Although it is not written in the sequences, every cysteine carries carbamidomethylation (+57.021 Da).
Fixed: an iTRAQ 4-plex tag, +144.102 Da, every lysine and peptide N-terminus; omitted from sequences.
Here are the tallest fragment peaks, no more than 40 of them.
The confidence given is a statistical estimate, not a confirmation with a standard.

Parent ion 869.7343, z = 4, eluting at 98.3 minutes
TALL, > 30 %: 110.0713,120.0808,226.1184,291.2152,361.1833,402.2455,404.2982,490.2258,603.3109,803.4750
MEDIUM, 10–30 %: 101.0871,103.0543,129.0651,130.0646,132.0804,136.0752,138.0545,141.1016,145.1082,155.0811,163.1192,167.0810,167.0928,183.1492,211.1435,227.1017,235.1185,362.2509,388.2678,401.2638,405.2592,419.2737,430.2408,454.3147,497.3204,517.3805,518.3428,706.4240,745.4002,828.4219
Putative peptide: TDELPQLVTLPHPNLHGPEILDVPSTVQK
Confidence: 90%
Runners-up: none close
Modified residues: only the fixed ones | Calculated mass: 3474.8966 Da | Error: +3.3 ppm | Cleavages seen: 9 of 28 | From protein: Fibronectin (FN1, P02751) | Protein positions: 2082-2110 | Taxon: Homo sapiens | Measured neutral mass: 3474.908 Da
Marked peaks: 110.0713 imm(H) | 145.1082 tag ion | 155.0811 internal GP | 183.1492 internal LP-CO | 211.1435 internal LP | 226.1184 internal PQ | 227.1017 internal PE | 235.1185 internal PH | 291.2152 y1 | 361.1833 b2 | 401.2638 y2-H2O | 402.2455 y6(2+) | 419.2737 y2 | 490.2258 b3 | 518.3428 y3 | 603.3109 b4 | 706.4240 y5 | 803.4750 y6 | 828.4219 b6

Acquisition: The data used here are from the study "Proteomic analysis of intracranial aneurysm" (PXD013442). Species sampled: Homo sapiens. Recorded for this sample: material: brain vessel tissue; groups in itraq mix: control and three intracranial aneurysm subgroups (pooled). Proteins were digested with trypsin. Precursors were fragmented using HCD; instrument: LTQ Orbitrap.